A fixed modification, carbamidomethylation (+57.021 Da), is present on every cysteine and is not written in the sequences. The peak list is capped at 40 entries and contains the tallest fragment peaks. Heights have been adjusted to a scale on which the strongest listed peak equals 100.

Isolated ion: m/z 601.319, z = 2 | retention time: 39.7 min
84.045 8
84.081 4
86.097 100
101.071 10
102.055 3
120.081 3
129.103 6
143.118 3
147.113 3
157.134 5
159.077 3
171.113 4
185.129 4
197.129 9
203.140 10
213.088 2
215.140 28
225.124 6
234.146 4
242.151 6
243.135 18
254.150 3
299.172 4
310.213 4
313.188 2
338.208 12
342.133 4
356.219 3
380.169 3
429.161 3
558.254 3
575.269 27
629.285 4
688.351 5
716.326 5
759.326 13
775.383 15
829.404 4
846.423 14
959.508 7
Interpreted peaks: 147.113 [y1 +K], 234.146 [y2 +S], 575.269 [y5 +PDE], 688.351 [y6 +L], 775.383 [y7 +S], 846.423 [y8 +A], 959.508 [y9 +L], 243.135 [b2 +EL], 356.219 [b3 +L], 129.103 [y1-18], 829.404 [y8-17], 225.124 [b2-18], 338.208 [b3-18], 102.055 [a1], 215.140 [a2], 157.134 [int. LA-28], 159.077 [int. AS], 185.129 [int. LA], 213.088 [int. PD], 342.133 [int. PDE], 429.161 [int. PDES], 84.045 [imm. E-18], 84.081 [imm. K-17], 86.097 [imm. L/I]
ID: ELLASLPDESK
Probability: 0.99
Calculated mass: 1200.6238 Da
Explained intensity: 77%
Cleavages seen: 7 of 10
Observed mass: 1200.623 Da
Order not shown by the fragments: E1-L2, P7-E9

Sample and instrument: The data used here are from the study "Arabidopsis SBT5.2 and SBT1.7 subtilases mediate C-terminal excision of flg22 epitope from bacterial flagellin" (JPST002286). Sample details: organism: Arabidopsis thaliana; strain: Columbia; material: submerged culture medium; genotype: wild type; medium: B5 liquid medium with 1% sucrose; extract: Lys-C/trypsin digest. Digestion protease: trypsin. Note that the data were acquired on Q Exactive with HCD fragmentation.